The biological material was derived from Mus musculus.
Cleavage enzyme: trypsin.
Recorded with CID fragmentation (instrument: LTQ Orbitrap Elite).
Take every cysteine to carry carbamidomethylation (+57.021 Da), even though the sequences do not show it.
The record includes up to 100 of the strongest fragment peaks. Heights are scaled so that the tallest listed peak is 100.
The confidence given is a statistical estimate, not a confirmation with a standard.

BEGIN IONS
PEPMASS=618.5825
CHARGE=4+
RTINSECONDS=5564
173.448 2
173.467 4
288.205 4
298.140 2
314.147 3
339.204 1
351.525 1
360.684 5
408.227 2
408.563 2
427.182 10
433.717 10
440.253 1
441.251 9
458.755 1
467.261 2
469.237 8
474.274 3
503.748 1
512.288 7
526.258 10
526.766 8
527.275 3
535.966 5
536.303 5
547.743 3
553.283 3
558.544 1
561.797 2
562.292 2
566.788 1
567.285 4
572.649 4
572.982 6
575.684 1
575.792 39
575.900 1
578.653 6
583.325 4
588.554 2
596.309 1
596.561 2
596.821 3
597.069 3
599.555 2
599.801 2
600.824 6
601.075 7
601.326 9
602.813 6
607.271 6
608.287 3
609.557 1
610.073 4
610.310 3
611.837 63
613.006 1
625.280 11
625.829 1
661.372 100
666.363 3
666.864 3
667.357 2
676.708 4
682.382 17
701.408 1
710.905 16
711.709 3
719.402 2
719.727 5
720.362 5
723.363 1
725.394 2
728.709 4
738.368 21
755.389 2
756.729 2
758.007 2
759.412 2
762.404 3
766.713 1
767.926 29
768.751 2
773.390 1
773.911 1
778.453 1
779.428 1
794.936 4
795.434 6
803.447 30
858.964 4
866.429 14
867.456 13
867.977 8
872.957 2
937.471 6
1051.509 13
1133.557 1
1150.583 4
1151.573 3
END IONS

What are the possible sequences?
APEEPTIQANVVGIHVDRQELR [strong] or PAEEPTIQANVVGIHVDRQELR [very weak]
Two adjacent residues could be the other way round.

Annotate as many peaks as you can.
m/z 288.205: y2+
m/z 298.140: b3+
m/z 314.147: int. QAN
m/z 351.525: y8+++
m/z 408.227: y10+++
m/z 408.563: y10+++ 13C
m/z 427.182: b4+
m/z 440.253: int. PTIQ
m/z 441.251: y11+++
m/z 474.274: y12+++
m/z 512.288: y13+++
m/z 535.966: y14+++
m/z 536.303: y14+++ 13C
m/z 578.653: y15+++
m/z 583.325: y9++
m/z 600.824: y21++++
m/z 601.075: y21++++ 13C
m/z 601.326: y21++++ 13C2
m/z 607.271: b6-H2O+
m/z 611.837: y10++
m/z 625.280: b6+
m/z 661.372: y11++
m/z 682.382: y18+++
m/z 701.408: y5+
m/z 710.905: y12++
m/z 720.362: b7-H2O+
m/z 725.394: y19+++
m/z 728.709: b20+++
m/z 738.368: b7+
m/z 759.412: y13-NH3++
m/z 767.926: y13++
m/z 794.936: y14-NH3++
m/z 795.434: y14-NH3++ 13C
m/z 803.447: y14++
m/z 858.964: y15-NH3++
m/z 866.429: b8+
m/z 937.471: b9+
m/z 1051.509: b10+
m/z 1133.557: b11-NH3+
m/z 1150.583: b11+